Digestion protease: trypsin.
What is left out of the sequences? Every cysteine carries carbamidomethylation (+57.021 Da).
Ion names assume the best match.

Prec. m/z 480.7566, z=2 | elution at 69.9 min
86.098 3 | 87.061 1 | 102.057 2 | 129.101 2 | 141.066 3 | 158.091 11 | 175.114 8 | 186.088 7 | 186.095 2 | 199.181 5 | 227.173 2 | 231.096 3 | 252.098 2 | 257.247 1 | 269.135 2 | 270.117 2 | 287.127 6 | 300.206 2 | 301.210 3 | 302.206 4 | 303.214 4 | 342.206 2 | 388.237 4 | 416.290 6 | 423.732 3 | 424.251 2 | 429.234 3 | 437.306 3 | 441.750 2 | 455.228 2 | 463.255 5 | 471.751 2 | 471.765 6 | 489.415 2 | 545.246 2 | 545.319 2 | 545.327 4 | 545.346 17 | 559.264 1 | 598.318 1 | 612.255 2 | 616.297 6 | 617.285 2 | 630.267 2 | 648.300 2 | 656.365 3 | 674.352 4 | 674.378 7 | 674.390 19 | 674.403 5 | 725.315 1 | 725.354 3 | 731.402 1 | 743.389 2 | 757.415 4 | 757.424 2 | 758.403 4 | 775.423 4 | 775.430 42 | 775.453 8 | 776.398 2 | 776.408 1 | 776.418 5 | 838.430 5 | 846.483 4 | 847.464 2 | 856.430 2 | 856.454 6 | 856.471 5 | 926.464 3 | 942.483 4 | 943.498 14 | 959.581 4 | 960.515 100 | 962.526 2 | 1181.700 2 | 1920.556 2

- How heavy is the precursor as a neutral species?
  A neutral mass of 959.499 Da follows from (m/z − 1.00728) × 2.

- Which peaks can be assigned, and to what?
  m/z 303.214: y2
m/z 416.290: y3
m/z 545.346: y4
m/z 674.378: y5
m/z 775.430: y6
m/z 846.483: y7
m/z 423.732: y7++
m/z 186.088: b2
m/z 656.365: y5-H2O
m/z 757.424: y6-H2O
m/z 758.403: y6-NH3
m/z 158.091: a2
m/z 471.751: parent-H2O++
m/z 960.515: parent
m/z 86.098: immonium L/I

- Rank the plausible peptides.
  NATEEIKR
Confidence: 0.99

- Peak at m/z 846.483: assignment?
  m/z 846.483 is due to y7, that is, the last 7 residues (ATEEIKR), charge 1+.

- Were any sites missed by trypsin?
  1 missed: after K7.

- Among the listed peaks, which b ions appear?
  b2.